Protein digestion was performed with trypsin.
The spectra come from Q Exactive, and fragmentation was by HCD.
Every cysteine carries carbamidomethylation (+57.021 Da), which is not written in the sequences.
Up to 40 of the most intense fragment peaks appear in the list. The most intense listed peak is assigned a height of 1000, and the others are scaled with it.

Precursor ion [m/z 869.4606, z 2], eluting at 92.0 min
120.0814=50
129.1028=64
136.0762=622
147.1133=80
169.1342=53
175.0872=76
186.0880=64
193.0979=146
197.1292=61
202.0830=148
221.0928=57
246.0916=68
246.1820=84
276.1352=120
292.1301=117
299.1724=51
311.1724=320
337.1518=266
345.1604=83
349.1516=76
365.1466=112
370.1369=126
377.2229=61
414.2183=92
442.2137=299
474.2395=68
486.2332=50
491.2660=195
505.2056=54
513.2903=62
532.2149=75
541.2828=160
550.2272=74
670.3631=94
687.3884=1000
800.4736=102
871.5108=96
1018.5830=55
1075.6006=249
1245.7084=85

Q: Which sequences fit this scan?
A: SGGYQGIGFAIPVNMVK (confident)

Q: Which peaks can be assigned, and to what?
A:
687.39: y(6)
136.08: imm. Y
311.17: internal PVN
442.21: internal PVNM
337.15: a(4)
1075.60: y(10)
491.27: y(4)
541.28: internal PVNMV
202.08: b(3)
193.10: internal GY-CO
276.14: internal GFA
292.13: internal YQ
365.15: b(4)
800.47: y(7)
871.51: y(8)
670.36: y(6)-NH3
1245.71: y(12)
246.18: y(2)
345.16: internal VNM
147.11: y(1)
349.15: internal GYQ
532.21: b(6)-H2O
550.23: b(6)
474.24: y(4)-NH3
246.09: internal NM
129.10: y(1)-H2O
186.09: internal QG
197.13: internal PV
377.22: y(3)
221.09: internal GY
1018.58: y(9)
169.13: internal PV-CO
299.17: internal QGI
120.08: imm. F